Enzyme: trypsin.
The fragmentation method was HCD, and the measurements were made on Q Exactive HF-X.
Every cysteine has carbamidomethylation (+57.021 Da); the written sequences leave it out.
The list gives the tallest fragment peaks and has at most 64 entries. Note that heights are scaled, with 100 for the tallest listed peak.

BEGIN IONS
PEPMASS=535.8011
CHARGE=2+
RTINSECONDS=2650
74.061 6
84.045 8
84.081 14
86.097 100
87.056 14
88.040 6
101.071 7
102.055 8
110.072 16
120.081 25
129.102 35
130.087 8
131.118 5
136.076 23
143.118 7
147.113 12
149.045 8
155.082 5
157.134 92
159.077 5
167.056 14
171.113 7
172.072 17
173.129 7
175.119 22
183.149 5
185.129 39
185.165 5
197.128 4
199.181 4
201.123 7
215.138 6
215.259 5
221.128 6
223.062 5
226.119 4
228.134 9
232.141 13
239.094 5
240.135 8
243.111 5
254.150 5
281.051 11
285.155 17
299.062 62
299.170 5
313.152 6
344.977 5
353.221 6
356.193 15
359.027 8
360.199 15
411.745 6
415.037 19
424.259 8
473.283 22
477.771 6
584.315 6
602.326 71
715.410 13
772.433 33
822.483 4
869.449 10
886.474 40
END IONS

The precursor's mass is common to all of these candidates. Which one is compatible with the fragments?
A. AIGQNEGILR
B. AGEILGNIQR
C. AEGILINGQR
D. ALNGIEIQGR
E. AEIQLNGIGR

D fits best.

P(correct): 99%
Identified fragments: imm E-H2O at 84.045 | imm L/I at 86.097 | imm N at 87.056 | imm Q at 101.071 | imm E at 102.055 | internal GI-CO at 143.118 | a2 at 157.134 | internal GI at 171.113 | internal NG at 172.072 | y1 at 175.119 | b2 at 185.129 | internal LN at 228.134 | y2 at 232.141 | internal LNG at 285.155 | b3 at 299.170 | b4 at 356.193 | y3 at 360.199 | y4 at 473.283 | y5-H2O at 584.315 | y5 at 602.326 | y6 at 715.410 | y7 at 772.433 | y8-NH3 at 869.449 | y8 at 886.474